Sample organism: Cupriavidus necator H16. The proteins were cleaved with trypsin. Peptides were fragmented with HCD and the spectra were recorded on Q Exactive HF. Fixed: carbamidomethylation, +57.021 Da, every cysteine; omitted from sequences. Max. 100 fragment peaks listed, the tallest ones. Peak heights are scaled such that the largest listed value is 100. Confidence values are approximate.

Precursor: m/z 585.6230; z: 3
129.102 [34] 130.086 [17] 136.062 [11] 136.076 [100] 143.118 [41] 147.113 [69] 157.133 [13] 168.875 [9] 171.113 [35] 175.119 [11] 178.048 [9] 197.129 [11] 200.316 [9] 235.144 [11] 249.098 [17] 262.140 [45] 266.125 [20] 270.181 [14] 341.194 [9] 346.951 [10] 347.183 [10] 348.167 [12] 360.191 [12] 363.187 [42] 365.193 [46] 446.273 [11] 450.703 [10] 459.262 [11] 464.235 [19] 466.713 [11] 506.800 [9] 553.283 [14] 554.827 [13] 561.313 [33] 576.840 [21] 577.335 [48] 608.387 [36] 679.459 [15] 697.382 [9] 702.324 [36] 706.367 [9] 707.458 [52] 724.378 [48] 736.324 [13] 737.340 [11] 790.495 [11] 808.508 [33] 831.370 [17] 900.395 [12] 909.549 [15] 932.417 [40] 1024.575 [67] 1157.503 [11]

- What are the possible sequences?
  {"QHVPVYVTEN(deam)M(ox)VGHK": "95%"}

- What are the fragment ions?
  147.113 = y1, 341.194 = y3, 702.324 = y6, 831.370 = y7, 932.417 = y8, 466.713 = y8^2, 266.125 = b2, 365.193 = b3, 561.313 = b5, 724.378 = b6, 129.102 = y1-18, 130.086 = y1-17, 249.098 = b2-17, 347.183 = b3-18, 348.167 = b3-17, 706.367 = b6-18, 360.191 = PVY internal, 459.262 = VPVY internal, 136.076 = immonium Y

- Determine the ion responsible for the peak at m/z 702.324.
  The signal at m/z 702.324 corresponds to y6, namely the last 6 residues (NMVGHK), charge 1+.